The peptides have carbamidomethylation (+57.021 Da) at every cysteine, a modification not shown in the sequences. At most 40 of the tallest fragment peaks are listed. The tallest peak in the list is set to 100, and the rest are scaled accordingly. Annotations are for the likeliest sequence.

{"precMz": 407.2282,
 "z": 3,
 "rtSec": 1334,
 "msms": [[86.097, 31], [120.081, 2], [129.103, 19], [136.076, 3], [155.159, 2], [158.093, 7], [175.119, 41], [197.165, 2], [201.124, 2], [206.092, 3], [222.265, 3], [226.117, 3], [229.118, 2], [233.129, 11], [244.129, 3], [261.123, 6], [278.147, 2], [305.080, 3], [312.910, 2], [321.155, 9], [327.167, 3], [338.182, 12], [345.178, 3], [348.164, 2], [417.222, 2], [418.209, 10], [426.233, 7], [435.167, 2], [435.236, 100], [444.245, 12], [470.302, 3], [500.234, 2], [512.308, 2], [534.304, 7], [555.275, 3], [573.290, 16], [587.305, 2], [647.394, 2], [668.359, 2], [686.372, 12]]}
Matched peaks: 175.119 y1 +R, 338.182 y2 +Y, 435.236 y3 +P, 534.304 y4 +V, 647.394 y5 +I, 345.178 b3 +TDK, 444.245 b4 +V, 573.290 b5 +E, 686.372 b6 +I, 158.093 y1-17, 321.155 y2-17, 417.222 y3-18, 418.209 y3-17, 327.167 b3-18, 426.233 b4-18, 555.275 b5-18, 668.359 b6-18, 201.124 int(VE-28), 229.118 int(VE), 233.129 int(PY-28), 244.129 int(DK), 261.123 int(PY), 86.097 imm. L/I, 136.076 imm. Y
Interpretation: TDKVEIVPYR (high, 99%)
Calculated mass: 1218.6608 Da; Intensity explained: 85%; Species: Sordaria macrospora; Order not shown by the fragments: T1-K3

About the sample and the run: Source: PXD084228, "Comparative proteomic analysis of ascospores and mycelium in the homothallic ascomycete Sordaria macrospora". Sample organism: Sordaria macrospora. Experimental condition: genotype: wild type; medium: SWG medium. Protein cleavage by trypsin. Acquired on Q Exactive HF with HCD.